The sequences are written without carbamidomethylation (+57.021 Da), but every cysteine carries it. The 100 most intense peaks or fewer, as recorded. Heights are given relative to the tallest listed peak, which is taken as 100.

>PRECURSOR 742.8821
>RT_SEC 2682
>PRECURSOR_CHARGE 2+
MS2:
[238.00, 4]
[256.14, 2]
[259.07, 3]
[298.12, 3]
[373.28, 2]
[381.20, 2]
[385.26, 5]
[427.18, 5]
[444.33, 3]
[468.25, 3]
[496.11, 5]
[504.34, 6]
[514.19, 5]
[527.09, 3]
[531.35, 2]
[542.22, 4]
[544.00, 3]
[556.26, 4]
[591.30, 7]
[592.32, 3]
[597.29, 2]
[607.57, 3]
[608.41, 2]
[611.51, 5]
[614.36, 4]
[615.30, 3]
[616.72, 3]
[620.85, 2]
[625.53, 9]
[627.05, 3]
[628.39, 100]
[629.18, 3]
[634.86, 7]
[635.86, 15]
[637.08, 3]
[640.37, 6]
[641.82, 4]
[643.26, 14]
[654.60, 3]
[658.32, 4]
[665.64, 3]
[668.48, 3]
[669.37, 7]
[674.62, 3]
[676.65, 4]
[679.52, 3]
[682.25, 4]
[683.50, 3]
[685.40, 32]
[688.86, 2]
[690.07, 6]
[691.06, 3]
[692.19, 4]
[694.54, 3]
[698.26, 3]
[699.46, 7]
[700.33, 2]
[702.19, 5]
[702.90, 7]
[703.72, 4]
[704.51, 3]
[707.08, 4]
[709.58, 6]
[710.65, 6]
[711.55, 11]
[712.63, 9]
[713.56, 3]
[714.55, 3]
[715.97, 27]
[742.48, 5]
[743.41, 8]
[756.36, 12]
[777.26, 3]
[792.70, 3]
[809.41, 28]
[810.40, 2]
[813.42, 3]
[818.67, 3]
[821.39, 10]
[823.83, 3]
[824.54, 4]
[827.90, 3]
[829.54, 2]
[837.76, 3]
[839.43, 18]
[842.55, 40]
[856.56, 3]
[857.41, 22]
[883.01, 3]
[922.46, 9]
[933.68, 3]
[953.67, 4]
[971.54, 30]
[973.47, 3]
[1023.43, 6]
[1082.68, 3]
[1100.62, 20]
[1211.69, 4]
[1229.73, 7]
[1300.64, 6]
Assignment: SPAEEELTPSAVVR, 0.50; SPAEEEITPSAVVR, 0.50
Leucine and isoleucine cannot be told apart here.
Observed mass: 1483.750 Da
Interpreted peaks (top candidate):
  256.14 b3
  373.28 y3
  385.26 b4
  444.33 y4
  514.19 b5
  531.35 y5
  628.39 y6
  643.26 b6
  756.36 b7
  824.54 y8-H2O
  839.43 b8-H2O
  842.55 y8
  857.41 b8
  971.54 y9
  1023.43 b10-H2O
  1082.68 y10-H2O
  1100.62 y10
  1229.73 y11
  1300.64 y12

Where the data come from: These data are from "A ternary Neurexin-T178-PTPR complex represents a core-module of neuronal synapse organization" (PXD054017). The study covers Mus musculus and Rattus norvegicus. Sample conditions: material: brain membrane fraction; treatment: affinity purification with anti-NRX1A; method: Orbitrap Elite, CID top10. The protein sample was treated with trypsin for digestion. The data were collected using CID fragmentation. Fragments were measured at unit resolution, so match them within 0.5 m/z.